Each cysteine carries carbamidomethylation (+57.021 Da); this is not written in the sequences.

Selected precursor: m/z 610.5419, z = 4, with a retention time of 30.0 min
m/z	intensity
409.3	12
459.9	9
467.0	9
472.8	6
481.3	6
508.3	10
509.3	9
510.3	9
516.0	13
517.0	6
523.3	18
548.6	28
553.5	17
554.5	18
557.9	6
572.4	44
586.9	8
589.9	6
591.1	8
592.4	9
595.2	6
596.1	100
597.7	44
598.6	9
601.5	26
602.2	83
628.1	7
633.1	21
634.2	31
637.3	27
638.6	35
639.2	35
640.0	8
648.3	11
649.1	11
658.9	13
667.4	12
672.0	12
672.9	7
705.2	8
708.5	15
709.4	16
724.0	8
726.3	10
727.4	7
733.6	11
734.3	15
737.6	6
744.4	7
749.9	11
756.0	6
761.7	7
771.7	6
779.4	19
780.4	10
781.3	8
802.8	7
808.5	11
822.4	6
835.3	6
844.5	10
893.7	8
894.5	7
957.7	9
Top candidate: QLFHPEQLISGKEDAANNYAR + a calcium ion in place of two protons (+37.947 Da) (site open) (prob. 0.90)
Measured neutral mass: 2438.138 Da
Labelled peaks:
  409.3 y3 +YAR
  523.3 y4 +N
  637.3 y5 +N
  779.4 y7 +AA
  667.4 y12(2+)
  724.0 y13(2+) +I
  844.5 y15(2+) +QL
  957.7 y17(2+) +PE
  597.7 b10(2+)
  508.3 b4-H2O

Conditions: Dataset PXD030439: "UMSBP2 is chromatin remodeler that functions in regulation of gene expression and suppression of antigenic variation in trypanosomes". The biological material was derived from Trypanosoma brucei. The study examines whether the Trypanosoma brucei zinc-finger protein UMSBP2 acts as a chromatin remodeler. Proteins binding UMSBP2 were captured from cell lysate on an affinity column carrying UMSBP2, eluted with high salt, separated by SDS-PAGE, and gel bands were identified by LC-MS/MS. Cell lysate passed over TbUMSBP2 affinity column; high-salt eluates separated by SDS-PAGE, bands excised and trypsin-digested; peptides analysed by LC-MS/MS on LTQ Orbitrap. Digestion was done with trypsin. Instrument = LTQ Orbitrap; fragmentation = CID. Low-resolution MS/MS; allow 0.5 m/z on fragment masses.